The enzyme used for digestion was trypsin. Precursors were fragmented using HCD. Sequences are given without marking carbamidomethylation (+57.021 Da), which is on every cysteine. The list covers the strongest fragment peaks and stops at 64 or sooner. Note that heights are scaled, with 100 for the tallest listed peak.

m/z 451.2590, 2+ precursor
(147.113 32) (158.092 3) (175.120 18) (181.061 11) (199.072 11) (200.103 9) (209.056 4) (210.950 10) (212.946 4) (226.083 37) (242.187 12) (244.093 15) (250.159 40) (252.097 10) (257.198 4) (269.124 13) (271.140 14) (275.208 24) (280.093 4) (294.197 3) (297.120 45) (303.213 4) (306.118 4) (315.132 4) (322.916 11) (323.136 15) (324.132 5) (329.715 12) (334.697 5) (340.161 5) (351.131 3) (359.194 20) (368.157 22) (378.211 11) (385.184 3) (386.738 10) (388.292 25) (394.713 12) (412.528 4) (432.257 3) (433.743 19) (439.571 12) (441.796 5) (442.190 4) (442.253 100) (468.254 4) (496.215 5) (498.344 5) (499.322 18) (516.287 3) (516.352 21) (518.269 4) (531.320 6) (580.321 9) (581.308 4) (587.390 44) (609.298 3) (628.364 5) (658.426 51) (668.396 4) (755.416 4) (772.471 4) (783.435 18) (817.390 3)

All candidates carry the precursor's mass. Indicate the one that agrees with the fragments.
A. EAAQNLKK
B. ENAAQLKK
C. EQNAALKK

(B)

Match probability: 0.99
Interpreted peaks:
  147.11 y1 +K
  275.21 y2 +K
  388.29 y3 +L
  516.35 y4 +Q
  587.39 y5 +A
  294.20 y5 2+
  658.43 y6 +A
  329.72 y6 2+
  772.47 y7 +N
  386.74 y7 2+
  244.09 b2 +EN
  315.13 b3 +A
  378.21 b7 2+
  257.20 y2-H2O
  498.34 y4-H2O
  499.32 y4-NH3
  226.08 b2-H2O
  297.12 b3-H2O
  368.16 b4-H2O
  496.22 b5-H2O
  609.30 b6-H2O
  442.25 precursor-H2O 2+
  200.10 int. AQ
  242.19 int. LK
  271.14 int. AAQ
  385.18 int. NAAQ